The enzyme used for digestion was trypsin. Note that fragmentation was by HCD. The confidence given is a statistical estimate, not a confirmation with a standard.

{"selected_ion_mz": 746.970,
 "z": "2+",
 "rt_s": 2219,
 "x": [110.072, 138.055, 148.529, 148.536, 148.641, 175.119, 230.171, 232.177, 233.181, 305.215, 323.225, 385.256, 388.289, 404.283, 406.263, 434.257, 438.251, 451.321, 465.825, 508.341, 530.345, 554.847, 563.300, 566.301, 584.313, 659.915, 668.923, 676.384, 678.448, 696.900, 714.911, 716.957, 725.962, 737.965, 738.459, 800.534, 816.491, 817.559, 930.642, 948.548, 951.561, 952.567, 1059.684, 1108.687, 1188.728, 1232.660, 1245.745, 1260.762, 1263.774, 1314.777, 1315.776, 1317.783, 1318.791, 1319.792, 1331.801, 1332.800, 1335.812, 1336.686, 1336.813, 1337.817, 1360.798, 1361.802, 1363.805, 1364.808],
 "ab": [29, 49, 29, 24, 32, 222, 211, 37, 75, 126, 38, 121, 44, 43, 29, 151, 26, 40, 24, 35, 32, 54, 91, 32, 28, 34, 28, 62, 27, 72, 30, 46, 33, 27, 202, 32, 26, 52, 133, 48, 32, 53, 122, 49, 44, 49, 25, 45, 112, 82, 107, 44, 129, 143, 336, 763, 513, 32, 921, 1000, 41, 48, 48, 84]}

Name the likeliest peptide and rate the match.
[TMTpro]-EEIK[TMTpro]PIR
ID confidence: 0.95
Alternatives: nothing close

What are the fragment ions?
- y1, 175.119
- y3, 385.256
- y4, 817.559
- y5, 930.642
- y5 2+, 465.825
- y6, 1059.684
- y6 2+, 530.345
- b1, 434.257
- b2, 563.300
- b3, 676.384
- b4, 1108.687
- b4 2+, 554.847
- b6 2+, 659.915
- y4-NH3, 800.534
- a1, 406.263
- precursor-H2O 2+, 737.965
- precursor-NH3 2+, 738.459
- intact tag, 305.215

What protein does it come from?
Carnitine O-palmitoyltransferase 1, liver isoform (CPT1A, P50416, Homo sapiens), residues 289 to 295.

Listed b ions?
b1, b2, b3, b4 and b6.

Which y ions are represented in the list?
y1, y3, y4, y5 and y6.